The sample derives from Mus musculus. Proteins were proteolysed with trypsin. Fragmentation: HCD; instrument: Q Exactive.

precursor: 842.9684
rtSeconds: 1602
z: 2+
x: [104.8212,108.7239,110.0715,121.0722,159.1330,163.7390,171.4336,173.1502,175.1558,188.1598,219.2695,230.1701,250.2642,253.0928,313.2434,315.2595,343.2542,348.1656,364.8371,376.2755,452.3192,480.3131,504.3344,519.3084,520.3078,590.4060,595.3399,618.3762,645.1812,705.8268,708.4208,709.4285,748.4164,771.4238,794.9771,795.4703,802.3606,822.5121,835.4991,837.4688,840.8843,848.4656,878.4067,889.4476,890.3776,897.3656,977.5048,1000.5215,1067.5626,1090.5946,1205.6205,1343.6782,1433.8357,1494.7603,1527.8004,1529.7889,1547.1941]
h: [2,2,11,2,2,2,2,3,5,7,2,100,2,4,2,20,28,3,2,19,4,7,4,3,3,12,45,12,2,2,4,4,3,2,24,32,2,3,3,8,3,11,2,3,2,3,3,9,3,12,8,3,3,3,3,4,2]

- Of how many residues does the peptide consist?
  10 amino acid residues.

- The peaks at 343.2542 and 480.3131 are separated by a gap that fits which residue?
  The separation is 137.0589, consistent with histidine (H) at residue mass 137.0589.

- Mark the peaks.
  y1+ 376.2755
y2+ 504.3344
y3+ 618.3762
y5+ 848.4656
y6+ 977.5048
y7+ 1090.5946
y8+ 1205.6205
b1+ 343.2542
b2+ 480.3131
b3+ 595.3399
b4+ 708.4208
b5+ 837.4688
b7+ 1067.5626
a1+ 315.2595
a2+ 452.3192
internal HD 253.0928
Imm-H 110.0715
tag ion 230.1701

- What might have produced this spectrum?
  {"(tmt)-LHDIETENQK(tmt)": "very strong, 99%"}

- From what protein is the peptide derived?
  Homeobox protein cut-like 1 (Cux1, P53564), residues 108 to 117.